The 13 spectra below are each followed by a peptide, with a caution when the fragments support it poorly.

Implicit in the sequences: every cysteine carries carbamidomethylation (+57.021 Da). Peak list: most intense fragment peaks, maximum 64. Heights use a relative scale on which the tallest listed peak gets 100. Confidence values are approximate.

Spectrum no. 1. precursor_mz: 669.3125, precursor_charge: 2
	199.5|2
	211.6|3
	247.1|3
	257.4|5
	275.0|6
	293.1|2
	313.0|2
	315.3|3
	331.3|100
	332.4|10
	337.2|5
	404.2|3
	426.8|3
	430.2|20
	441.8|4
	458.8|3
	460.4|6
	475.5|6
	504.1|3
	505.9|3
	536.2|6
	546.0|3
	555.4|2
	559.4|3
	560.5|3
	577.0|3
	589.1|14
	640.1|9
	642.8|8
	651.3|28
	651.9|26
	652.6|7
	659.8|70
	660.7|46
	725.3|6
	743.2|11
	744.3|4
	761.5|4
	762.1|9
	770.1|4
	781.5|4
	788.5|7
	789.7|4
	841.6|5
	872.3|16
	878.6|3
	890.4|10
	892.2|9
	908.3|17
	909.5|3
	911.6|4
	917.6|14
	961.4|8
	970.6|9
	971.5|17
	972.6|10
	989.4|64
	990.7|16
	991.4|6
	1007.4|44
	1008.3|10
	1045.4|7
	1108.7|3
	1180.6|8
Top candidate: unassigned
Measured neutral mass: 1336.610 Da

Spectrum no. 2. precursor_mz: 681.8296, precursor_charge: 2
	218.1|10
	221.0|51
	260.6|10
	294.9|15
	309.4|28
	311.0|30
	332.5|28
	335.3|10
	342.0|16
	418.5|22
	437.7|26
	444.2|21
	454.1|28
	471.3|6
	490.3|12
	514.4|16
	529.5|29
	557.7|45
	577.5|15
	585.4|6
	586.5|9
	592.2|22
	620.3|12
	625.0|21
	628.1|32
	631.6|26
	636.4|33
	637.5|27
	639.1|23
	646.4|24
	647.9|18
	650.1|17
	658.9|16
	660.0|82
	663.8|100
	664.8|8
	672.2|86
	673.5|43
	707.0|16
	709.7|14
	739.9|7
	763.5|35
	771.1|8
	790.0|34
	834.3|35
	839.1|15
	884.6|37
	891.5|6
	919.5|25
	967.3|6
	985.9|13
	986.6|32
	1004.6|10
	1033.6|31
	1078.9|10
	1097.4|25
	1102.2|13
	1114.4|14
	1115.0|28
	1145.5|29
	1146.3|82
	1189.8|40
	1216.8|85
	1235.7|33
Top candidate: TFEEFNEIIAK with a sodium ion in place of a proton (+21.982 Da); the site is not settled
Assignment confidence: 0.90
Also possible: none in contention
From protein: Thioredoxin domain-containing protein (M408DRAFT_236980, A0A0C2XS09) | Measured neutral mass: 1361.645 Da
Ion assignments: 218.1: y2; 221.0: a2; 444.2: y4; 529.5: b4; 631.6: y10^2; 834.3: y7; 891.5: a7; 919.5: b7; 1145.5: b9; 1216.8: b10

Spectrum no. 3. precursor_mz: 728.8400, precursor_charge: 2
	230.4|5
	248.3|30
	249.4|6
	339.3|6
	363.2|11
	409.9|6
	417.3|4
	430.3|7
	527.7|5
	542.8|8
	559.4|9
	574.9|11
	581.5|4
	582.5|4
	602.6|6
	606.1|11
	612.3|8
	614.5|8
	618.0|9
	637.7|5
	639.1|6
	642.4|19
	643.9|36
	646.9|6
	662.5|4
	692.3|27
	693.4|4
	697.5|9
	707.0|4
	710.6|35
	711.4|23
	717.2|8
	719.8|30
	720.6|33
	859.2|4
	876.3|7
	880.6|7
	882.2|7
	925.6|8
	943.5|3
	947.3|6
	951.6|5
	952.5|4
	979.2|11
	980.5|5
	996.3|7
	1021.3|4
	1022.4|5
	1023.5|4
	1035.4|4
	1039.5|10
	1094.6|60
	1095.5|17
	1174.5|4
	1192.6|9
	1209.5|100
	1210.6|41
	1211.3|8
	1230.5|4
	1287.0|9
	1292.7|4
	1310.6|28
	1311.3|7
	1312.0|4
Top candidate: unassigned
Measured neutral mass: 1455.665 Da

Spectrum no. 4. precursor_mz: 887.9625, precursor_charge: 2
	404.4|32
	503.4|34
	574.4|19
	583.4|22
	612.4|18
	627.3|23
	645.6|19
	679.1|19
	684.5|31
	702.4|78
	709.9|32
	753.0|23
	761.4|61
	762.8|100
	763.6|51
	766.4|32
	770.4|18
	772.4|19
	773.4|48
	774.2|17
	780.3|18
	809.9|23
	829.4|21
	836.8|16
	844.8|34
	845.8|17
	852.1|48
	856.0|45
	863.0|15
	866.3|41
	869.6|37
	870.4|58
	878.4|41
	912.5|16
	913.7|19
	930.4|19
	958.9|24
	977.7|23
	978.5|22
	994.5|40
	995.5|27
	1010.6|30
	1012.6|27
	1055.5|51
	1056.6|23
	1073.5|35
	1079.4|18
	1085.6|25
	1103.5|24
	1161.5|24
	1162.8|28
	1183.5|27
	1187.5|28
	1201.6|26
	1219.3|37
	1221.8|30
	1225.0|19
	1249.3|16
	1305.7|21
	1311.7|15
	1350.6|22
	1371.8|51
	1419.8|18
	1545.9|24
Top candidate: SIWSINSAAAAGAAVATGR as its M+1 isotope
Assignment confidence: 0.20
Also possible: SIWSIN[Deamidated]SAAAAGAAVATGR (0.05); other (0.75)
A deamidated peptide is hard to tell from a heavier isotope of the unmodified one.
Measured neutral mass: 1773.910 Da (M+1 peak)
Ion assignments (top candidate): 404.4: y4; 503.4: y5; 574.4: y6; 627.3: y7-H2O; 645.6: y7; 702.4: y8; 770.4: b7-H2O; 773.4: y9; 844.8: y10; 845.8: y10 iso1; 878.4: precursor-H2O^2; 912.5: b9-H2O; 930.4: b9; 1073.5: y13; 1183.5: b13-NH3; 1187.5: y14

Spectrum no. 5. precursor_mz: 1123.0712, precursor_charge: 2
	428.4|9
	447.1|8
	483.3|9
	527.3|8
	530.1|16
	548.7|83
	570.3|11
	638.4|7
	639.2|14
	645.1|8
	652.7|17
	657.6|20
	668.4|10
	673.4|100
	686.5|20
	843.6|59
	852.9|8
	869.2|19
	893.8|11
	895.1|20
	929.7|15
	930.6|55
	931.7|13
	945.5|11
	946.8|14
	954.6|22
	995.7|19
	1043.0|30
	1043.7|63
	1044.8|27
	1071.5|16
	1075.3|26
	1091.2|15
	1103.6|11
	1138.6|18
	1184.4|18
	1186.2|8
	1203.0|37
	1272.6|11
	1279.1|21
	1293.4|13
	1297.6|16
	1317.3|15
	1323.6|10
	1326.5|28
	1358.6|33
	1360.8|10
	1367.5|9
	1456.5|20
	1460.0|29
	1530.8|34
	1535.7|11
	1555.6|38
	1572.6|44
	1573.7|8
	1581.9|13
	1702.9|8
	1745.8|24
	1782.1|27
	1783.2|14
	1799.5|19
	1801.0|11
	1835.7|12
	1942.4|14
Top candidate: VVADDGSAATSDIISGINLAAQ[Deamidated]R
Assignment confidence: 0.55
Also possible: VVADDGSAATSDIISGIN[Deamidated]LAAQR (0.30); other (0.15)
The site of the modification is ambiguous.
From protein: Peptidase S8/S53 domain-containing protein (M408DRAFT_16108, A0A0C3BCK6) | Measured neutral mass: 2244.128 Da
Ion assignments (top candidate): 428.4: y4-H2O; 673.4: y6; 843.6: y8; 930.6: y9; 931.7: y9 iso1; 1043.7: y10; 1044.8: y10 iso1; 1071.5: b12-H2O; 1297.6: b14-H2O; 1358.6: y13; 1460.0: y14 or b16; 1530.8: y15; 1572.6: b17; 1573.7: b17 iso1; 1745.8: y18; 1782.1: b19-H2O; 1783.2: b19-H2O iso1

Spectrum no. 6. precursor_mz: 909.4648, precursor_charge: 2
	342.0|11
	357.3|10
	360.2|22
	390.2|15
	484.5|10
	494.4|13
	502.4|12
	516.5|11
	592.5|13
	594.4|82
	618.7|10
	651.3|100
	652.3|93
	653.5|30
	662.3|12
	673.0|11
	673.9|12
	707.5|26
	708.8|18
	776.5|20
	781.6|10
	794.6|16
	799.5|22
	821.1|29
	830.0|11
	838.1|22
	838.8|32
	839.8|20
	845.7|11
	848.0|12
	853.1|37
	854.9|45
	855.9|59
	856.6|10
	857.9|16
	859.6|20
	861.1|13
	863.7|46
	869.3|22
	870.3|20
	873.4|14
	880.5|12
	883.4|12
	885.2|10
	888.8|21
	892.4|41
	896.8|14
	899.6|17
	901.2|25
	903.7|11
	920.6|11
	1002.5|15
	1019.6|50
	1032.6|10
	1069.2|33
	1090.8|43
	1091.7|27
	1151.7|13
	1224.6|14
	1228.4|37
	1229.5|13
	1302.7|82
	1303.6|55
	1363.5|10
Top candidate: GSIQ[Deamidated]EPDAVGIVGPHGQR
Assignment confidence: 0.85
Also possible: other (0.15)
Mods: deamidation on Q4 | Calculated monoisotopic mass: 1816.9068 Da | From protein: ATP-citrate synthase (M408DRAFT_13686, A0A0C3BPI3) | Measured neutral mass: 1816.915 Da
Ion assignments: 360.2: y3; 516.5: b5; 594.4: y5; 651.3: y6; 799.5: b8; 863.7: y8; 880.5: b9-H2O; 920.6: y9; 1002.5: y10-NH3; 1019.6: y10; 1090.8: y11; 1091.7: y11 iso1; 1224.6: b13; 1302.7: y13; 1303.6: y13 iso1

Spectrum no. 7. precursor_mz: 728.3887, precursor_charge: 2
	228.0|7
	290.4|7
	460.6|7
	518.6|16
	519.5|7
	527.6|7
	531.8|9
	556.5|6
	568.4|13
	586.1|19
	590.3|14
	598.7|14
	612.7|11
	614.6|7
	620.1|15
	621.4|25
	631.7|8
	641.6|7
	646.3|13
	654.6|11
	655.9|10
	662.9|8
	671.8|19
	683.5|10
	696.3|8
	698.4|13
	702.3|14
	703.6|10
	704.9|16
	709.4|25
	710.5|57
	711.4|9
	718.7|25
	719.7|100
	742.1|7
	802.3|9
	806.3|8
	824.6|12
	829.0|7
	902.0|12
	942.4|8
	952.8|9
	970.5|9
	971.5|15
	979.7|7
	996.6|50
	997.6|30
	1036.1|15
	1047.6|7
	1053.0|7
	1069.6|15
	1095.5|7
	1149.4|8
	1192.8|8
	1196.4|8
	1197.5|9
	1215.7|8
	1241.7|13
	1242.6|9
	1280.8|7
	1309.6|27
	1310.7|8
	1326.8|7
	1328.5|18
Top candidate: ITATVTNTGDVTLK plus a sodium ion in place of a proton (+21.982 Da), site not determined
Assignment confidence: 0.90
Also possible: none in contention
From protein: Lysine-specific metallo-endopeptidase domain-containing protein (M408DRAFT_53544, A0A0C3AFP3) | Measured neutral mass: 1454.763 Da
Ion assignments: 586.1: y11^2; 621.4: y12^2; 654.6: y6; 662.9: y13-H2O^2; 671.8: y13^2; 683.5: b7-H2O; 719.7: precursor-H2O^2; 802.3: b8; 970.5: y9; 996.6: b10; 997.6: b10 iso1; 1069.6: y10; 1095.5: b11; 1196.4: b12; 1241.7: y12; 1242.6: y12 iso1; 1309.6: b13; 1310.7: b13 iso1

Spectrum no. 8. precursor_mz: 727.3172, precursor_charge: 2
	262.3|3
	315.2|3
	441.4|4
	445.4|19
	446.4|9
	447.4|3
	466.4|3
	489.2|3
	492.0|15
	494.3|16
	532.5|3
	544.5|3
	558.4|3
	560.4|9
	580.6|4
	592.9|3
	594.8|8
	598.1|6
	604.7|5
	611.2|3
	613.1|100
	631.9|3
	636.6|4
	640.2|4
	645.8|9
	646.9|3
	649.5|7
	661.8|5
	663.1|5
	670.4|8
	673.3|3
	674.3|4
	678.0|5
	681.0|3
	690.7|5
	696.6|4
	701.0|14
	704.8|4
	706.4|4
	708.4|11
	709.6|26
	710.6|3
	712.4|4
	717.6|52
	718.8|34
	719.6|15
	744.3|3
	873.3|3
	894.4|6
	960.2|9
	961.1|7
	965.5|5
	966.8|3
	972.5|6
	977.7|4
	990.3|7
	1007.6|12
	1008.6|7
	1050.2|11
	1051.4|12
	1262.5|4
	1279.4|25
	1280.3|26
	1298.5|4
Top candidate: GGDIESQANAAQDR + a sodium ion in place of a proton (+21.982 Da) (site open)
Assignment confidence: 0.90
Also possible: none in contention
From protein: Transaldolase (M408DRAFT_67204, A0A0C2XL39) | Measured neutral mass: 1452.620 Da
Ion assignments: 466.4: a5; 489.2: y4; 494.3: b5; 560.4: y5; 670.4: y12^2; 674.3: y6; 709.6: b7; 710.6: b7 iso1; 894.4: b9; 965.5: b10; 1262.5: b13-NH3

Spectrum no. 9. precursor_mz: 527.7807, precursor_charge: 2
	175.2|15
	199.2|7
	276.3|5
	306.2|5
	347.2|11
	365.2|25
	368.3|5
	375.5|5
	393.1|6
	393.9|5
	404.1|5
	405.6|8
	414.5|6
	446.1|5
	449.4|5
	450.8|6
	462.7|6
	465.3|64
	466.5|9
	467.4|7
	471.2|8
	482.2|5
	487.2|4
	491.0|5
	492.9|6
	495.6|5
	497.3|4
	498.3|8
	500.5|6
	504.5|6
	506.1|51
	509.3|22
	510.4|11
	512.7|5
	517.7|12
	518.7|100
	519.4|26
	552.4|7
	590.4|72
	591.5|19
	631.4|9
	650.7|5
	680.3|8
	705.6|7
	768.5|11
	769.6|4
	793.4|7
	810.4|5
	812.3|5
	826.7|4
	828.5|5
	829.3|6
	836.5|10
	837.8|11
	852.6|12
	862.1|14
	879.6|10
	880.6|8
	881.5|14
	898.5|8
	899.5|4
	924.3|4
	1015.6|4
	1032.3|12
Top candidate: LIDTAKDTR and a sodium ion in place of a proton (+21.982 Da), position not fixed by the fragments
Assignment confidence: 0.90
Also possible: none in contention
From protein: Uncharacterized protein (M408DRAFT_325564, A0A0C2XYV2) | Measured neutral mass: 1053.547 Da
Ion assignments: 175.2: y1; 199.2: a2; 276.3: y2; 465.3: b4; 466.5: b4 iso1; 471.2: y8^2; 518.7: precursor-H2O^2; 590.4: y5; 591.5: y5 iso1; 810.4: y7-H2O; 828.5: y7; 852.6: a8

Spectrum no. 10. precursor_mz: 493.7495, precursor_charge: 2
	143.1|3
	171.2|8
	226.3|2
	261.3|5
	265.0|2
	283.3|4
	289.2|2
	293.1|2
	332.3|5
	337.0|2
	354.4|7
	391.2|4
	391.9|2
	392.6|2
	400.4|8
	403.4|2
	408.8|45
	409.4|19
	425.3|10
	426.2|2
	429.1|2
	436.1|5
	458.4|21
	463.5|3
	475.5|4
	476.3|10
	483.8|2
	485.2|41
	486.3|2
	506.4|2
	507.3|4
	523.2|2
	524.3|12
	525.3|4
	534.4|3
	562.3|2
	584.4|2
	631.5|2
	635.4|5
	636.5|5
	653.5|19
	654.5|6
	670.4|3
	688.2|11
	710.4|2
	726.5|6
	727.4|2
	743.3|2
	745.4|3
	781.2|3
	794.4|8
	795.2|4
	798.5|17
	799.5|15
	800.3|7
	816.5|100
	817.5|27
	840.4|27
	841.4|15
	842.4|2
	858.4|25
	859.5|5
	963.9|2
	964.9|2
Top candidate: no reliable match
Measured neutral mass: 985.484 Da

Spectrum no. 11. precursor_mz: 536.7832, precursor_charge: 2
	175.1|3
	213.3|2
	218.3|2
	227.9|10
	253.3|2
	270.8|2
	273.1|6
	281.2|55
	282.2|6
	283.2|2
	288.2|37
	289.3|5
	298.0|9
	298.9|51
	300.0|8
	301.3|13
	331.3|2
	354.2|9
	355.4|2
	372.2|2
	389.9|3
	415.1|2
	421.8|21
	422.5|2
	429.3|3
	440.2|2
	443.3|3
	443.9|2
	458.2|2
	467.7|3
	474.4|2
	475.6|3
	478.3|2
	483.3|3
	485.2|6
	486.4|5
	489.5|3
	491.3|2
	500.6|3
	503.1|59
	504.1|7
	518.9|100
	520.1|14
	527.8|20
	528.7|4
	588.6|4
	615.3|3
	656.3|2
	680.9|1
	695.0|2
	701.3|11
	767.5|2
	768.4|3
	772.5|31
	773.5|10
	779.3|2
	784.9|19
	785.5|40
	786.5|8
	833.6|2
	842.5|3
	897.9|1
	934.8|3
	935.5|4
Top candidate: HYAINAN[Deamidated]LR
Assignment confidence: 0.99
Also possible: none in contention
Mods: deamidation on N7 | Calculated monoisotopic mass: 1071.5461 Da | From protein: Glycoside hydrolase family 32 protein (M408DRAFT_119217, A0A0C2WTK1) | Measured neutral mass: 1071.552 Da
Ion assignments: 175.1: y1; 273.1: a2; 288.2: y2; 301.3: b2; 354.2: b3-H2O; 355.4: b3-H2O iso1; 485.2: b4; 527.8: precursor-H2O^2; 701.3: y6; 767.5: b7-H2O; 768.4: b7-NH3; 772.5: y7; 773.5: y7 iso1; 785.5: b7; 786.5: b7 iso1; 935.5: y8

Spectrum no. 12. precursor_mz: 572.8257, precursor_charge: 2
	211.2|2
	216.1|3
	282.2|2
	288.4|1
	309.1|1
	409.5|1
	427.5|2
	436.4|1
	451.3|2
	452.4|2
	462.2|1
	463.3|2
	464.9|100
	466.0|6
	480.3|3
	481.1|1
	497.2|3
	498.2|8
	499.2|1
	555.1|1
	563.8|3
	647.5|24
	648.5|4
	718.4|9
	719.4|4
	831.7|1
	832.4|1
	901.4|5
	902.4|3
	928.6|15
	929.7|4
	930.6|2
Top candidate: TN[Deamidated]PLAPYVIR
Assignment confidence: 0.90
Also possible: none in contention
Mods: deamidation on N2 | Calculated monoisotopic mass: 1143.6288 Da | From protein: glucan endo-1,3-beta-D-glucosidase (M408DRAFT_328467, A0A0C2XM67) | Measured neutral mass: 1143.637 Da
Ion assignments: 464.9: y8^2; 480.3: b5-H2O; 498.2: b5; 499.2: b5 iso1; 563.8: precursor-H2O^2; 647.5: y5; 648.5: y5 iso1; 718.4: y6; 719.4: y6 iso1; 928.6: y8; 929.7: y8 iso1

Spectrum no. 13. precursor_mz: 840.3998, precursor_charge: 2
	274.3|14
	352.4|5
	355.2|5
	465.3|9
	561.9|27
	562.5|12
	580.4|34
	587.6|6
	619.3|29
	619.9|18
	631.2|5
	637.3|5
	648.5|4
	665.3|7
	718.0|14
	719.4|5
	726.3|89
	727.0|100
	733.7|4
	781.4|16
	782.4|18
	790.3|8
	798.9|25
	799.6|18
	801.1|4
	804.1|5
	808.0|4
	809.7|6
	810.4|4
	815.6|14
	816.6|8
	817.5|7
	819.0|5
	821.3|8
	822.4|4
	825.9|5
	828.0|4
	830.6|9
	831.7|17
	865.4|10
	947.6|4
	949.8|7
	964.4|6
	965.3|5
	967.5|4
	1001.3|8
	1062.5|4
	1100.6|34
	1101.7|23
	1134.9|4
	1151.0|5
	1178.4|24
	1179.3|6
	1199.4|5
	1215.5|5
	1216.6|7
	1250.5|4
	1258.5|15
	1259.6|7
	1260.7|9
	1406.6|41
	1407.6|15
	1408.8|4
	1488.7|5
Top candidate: LDVDDVGEAAQAAEVR, carrying a sodium ion in place of a proton (+21.982 Da) at an undetermined site
Assignment confidence: 0.35
Also possible: other (0.65)
Measured neutral mass: 1678.785 Da
Ion assignments: 274.3: y2; 465.3: b4; 580.4: b5; 726.3: y14^2; 815.6: y8; 816.6: y8 iso1; 831.7: precursor-H2O^2; 865.4: b8; 1100.6: y11; 1101.7: y11 iso1; 1260.7: b13-NH3; 1406.6: b14; 1407.6: b14 iso1; 1488.7: b15-NH3

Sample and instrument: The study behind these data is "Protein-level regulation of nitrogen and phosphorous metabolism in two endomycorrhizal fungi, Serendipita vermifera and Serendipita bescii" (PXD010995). This sample is of Serendipita vermifera MAFF 305830 origin. The digesting enzyme was trypsin. MS2 resolution: low (0.5 m/z tolerance).